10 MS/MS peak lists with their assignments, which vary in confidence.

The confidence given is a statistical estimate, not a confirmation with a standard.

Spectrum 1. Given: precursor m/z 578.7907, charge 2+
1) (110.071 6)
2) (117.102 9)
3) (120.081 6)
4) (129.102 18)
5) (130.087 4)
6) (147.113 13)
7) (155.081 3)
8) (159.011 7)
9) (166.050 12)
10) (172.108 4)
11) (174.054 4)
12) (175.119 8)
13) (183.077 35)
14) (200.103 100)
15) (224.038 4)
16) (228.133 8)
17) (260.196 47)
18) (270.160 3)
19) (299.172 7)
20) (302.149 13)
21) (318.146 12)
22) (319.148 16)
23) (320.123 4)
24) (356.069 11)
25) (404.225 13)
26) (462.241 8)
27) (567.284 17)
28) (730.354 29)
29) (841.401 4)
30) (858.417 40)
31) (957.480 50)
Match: AQVQYYGTGR(me)
Chance of being right: 0.75
Fragment ions:
  172.108 a2
  183.077 b2-NH3
  200.103 b2
  228.133 QV internal
  299.172 b3
  404.225 y4
  567.284 y5
  730.354 y6
  858.417 y7
  957.480 y8

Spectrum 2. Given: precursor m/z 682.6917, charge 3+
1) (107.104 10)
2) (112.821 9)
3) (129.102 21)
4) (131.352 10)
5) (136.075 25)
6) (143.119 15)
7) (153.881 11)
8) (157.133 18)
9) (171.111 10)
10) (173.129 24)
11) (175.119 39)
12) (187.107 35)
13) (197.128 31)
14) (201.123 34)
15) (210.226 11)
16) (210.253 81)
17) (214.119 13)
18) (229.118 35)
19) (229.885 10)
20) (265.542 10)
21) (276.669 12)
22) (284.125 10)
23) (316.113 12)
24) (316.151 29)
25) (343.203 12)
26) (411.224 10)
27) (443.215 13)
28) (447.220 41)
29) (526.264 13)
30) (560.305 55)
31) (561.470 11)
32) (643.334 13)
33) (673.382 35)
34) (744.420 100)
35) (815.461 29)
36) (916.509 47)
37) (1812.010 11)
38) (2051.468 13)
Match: LSDVDLLSSAETAALLE(me)ER
Chance of being right: 0.45
Not ruled out: LSDVDLLSSAETAALLEE(me)R 0.45
The site of the modification is ambiguous.
Protein match: Surfactin synthase subunit 2 (srfAB, Q04747)
Fragment ions (top candidate):
  173.129 a2
  175.119 y1
  201.123 b2
  229.118 DL internal
  316.151 b3
  443.215 DVDL internal
  447.220 y3
  560.305 y4
  643.334 b6
  673.382 y5
  744.420 y6
  815.461 y7
  916.509 y8

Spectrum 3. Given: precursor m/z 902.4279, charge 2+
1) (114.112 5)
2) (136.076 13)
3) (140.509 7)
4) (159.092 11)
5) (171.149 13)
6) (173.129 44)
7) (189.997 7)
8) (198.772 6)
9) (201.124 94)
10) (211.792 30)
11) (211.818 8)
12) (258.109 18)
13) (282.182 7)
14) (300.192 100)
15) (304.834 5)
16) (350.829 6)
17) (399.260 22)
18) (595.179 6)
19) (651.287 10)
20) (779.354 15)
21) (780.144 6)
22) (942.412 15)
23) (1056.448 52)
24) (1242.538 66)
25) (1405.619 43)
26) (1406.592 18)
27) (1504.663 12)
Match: SIVVYWNYQNSTC[+71.0371]R
Chance of being right: 0.90
Protein match: Protease 1 (P15636)
Fragment ions:
  136.076 immonium Y
  159.092 immonium W
  173.129 a2
  201.124 b2
  282.182 b3-H2O
  300.192 b3
  399.260 b4
  651.287 y5
  779.354 y6
  942.412 y7
  1056.448 y8
  1242.538 y9
  1504.663 y11

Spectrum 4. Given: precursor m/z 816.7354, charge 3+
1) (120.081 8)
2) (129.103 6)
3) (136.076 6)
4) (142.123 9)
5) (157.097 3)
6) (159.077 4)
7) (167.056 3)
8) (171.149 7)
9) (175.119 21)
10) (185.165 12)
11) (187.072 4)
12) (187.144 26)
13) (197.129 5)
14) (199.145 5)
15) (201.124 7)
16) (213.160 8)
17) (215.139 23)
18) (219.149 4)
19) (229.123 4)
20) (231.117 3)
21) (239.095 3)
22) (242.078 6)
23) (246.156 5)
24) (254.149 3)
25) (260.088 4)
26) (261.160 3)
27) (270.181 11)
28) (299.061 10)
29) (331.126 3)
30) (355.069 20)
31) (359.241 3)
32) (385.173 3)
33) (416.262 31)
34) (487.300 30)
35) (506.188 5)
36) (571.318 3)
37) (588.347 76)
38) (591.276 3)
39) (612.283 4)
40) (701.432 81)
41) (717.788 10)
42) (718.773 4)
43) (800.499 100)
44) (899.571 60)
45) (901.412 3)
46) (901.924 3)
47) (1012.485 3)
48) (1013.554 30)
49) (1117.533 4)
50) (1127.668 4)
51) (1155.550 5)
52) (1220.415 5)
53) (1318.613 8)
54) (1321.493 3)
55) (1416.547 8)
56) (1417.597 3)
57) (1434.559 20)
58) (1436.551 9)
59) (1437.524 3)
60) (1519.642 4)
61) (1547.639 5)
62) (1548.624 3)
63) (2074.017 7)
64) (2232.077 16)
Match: ITGTSNYEDTAGSDIVVITAGIAR plus an aluminium ion in place of three protons (+23.958 Da), site not determined
Chance of being right: 0.90
Protein match: Malate dehydrogenase (mdh, P49814)
Fragment ions:
  136.076 immonium Y
  159.077 TG internal
  171.149 VV-CO internal
  175.119 y1
  185.165 IV-CO internal
  187.144 a2
  197.129 b2-H2O
  199.145 VV internal
  213.160 IV internal
  215.139 b2
  242.078 GSD-H2O internal
  246.156 y2
  254.149 b3-H2O
  260.088 GSD internal
  331.126 AGSD internal
  359.241 y3
  416.262 y4
  487.300 y5
  571.318 y6-NH3
  588.347 y6
  701.432 y7
  800.499 y8
  899.571 y9
  1117.533 y22(2+)
  1436.551 b14

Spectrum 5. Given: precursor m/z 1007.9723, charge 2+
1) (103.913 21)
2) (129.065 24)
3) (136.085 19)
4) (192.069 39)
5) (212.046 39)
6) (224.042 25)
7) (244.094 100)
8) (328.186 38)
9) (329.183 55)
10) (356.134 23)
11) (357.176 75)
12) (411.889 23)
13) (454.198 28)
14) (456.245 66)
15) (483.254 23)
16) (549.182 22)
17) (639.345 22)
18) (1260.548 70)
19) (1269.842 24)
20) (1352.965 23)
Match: GADLVEVAPVYDHSEQTAN
Chance of being right: 0.90
Cleavages seen: 5 of 18; Protein match: Agmatinase (speB, P70999); Specificity: one end was not made by the enzyme
Fragment ions:
  129.065 b2
  244.094 b3
  328.186 DLV internal
  329.183 a4
  357.176 b4
  456.245 b5
  1260.548 y11

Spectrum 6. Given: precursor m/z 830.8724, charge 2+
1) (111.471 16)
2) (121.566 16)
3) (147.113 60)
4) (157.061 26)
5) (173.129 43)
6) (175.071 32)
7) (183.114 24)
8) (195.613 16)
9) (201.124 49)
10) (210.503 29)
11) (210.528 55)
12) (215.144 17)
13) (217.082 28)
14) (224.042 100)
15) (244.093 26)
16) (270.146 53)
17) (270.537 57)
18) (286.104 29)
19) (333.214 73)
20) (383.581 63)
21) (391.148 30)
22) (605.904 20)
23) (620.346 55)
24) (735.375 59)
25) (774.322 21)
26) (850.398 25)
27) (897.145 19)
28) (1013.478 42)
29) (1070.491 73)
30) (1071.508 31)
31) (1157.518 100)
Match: ISSSESGYDN[+0.9840]C[+71.0371]ISVK
Chance of being right: 0.90
Protein match: D-3-phosphoglycerate dehydrogenase (serA, P35136)
Fragment ions:
  147.113 y1
  157.061 SS-H2O internal
  173.129 a2
  175.071 SS internal
  183.114 b2-H2O
  201.124 b2
  217.082 SE internal
  270.146 b3-H2O
  333.214 y3
  391.148 SSSE internal
  620.346 y5
  735.375 y6
  774.322 y14(2+)
  850.398 y7
  1013.478 y8
  1070.491 y9
  1157.518 y10

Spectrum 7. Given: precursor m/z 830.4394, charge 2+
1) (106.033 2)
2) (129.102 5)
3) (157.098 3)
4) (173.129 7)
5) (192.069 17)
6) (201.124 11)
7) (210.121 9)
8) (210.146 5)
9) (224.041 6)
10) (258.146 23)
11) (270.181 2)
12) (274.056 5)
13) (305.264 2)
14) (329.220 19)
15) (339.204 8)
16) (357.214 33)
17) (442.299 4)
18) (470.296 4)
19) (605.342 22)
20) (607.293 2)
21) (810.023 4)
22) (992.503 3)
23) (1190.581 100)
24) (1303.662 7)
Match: SIGVIPTGSQDPYGLR
Chance of being right: 0.90
Cleavages seen: 5 of 15; Protein match: Glycine--tRNA ligase beta subunit (glyS, P54381); Specificity: one end was not made by the enzyme
Fragment ions:
  129.102 GV-CO internal
  157.098 GV internal
  173.129 a2
  201.124 b2
  258.146 b3
  270.181 IGV internal
  329.220 a4
  339.204 b4-H2O
  357.214 b4
  470.296 b5
  605.342 y5
  1190.581 y11
  1303.662 y12

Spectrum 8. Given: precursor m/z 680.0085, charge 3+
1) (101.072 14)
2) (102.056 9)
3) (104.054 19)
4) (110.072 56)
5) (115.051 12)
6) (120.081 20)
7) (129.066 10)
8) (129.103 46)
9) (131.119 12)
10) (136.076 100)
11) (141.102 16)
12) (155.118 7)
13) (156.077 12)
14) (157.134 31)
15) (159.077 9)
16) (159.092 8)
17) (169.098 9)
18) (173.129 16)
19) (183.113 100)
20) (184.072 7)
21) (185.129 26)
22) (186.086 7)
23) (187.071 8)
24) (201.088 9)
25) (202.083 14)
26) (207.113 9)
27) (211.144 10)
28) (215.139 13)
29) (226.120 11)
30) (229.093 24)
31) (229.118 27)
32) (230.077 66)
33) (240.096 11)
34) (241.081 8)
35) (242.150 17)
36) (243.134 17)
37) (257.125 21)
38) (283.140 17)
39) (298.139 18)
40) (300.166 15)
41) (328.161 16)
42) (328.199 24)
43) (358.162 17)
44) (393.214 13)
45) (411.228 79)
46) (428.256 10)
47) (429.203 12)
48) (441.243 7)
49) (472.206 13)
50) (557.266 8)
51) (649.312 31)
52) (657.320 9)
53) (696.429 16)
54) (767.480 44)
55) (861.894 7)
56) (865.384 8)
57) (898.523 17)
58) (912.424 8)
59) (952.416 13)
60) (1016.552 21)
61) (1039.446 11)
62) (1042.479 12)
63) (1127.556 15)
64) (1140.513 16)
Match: VRDVILAMTSSTDSQMNR(me)
Chance of being right: 0.30
Fragment ions:
  101.072 immonium Q
  104.054 immonium M
  441.243 b8-NH3(2+)
  649.312 y5
  696.429 b6
  767.480 b7
  865.384 y7
  898.523 b8
  952.416 y8
  1039.446 y9
  1140.513 y10

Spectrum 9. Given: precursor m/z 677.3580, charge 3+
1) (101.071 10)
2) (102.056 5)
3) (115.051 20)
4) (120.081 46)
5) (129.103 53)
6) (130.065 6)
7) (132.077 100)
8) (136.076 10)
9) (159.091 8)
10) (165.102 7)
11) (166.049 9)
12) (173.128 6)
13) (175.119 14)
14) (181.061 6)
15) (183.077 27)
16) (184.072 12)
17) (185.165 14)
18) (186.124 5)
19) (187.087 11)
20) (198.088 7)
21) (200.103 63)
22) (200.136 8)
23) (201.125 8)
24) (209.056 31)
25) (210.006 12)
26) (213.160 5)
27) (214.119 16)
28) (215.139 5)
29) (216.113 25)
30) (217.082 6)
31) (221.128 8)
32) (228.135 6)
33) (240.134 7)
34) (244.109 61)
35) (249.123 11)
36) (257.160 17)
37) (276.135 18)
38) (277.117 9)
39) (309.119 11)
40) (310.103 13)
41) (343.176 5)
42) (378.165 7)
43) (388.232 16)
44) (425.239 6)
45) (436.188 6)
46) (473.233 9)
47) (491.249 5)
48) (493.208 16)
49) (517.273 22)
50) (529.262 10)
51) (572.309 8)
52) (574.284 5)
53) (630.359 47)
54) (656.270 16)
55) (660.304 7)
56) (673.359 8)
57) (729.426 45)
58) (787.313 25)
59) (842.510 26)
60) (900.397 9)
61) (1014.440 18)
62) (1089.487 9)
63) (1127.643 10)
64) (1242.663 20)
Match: no confident match

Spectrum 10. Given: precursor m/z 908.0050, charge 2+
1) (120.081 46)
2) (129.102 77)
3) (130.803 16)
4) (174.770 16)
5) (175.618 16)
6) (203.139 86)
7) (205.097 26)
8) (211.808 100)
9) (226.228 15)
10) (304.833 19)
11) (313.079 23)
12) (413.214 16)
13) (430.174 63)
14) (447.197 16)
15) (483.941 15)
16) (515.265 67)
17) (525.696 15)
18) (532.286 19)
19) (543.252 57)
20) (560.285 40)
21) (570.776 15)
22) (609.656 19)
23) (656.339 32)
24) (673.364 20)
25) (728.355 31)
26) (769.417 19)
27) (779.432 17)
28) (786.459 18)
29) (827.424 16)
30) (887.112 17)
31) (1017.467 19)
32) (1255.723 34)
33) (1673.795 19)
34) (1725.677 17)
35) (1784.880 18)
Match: FGAGNILLKPASEGTGVIA
Chance of being right: 0.90
Cleavages seen: 6 of 18; Protein match: Small ribosomal subunit protein uS5 (rpsE, P21467); Specificity: one end was not made by the enzyme
Fragment ions:
  120.081 immonium F
  203.139 y2
  205.097 b2
  430.174 b5-NH3
  447.197 b5
  532.286 a6
  543.252 b6-NH3
  560.285 b6
  656.339 b7-NH3
  673.364 b7
  769.417 b8-NH3
  786.459 b8
  1255.723 y13

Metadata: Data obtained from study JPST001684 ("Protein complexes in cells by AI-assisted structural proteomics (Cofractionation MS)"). Derived from Bacillus subtilis subsp. subtilis str. 168. The study maps protein–protein interactions in Bacillus subtilis by combining in-cell crosslinking MS, co-fractionation MS and AlphaFold-Multimer structure prediction. In this co-fractionation dataset, lysates of cells crosslinked in vivo with DSSO and of untreated cells (three replicates each) were separated by size exclusion chromatography and fractions analysed by label-free LC-MS/MS to compare co-elution profiles. The sample was digested using trypsin. Spectra were acquired on Q Exactive.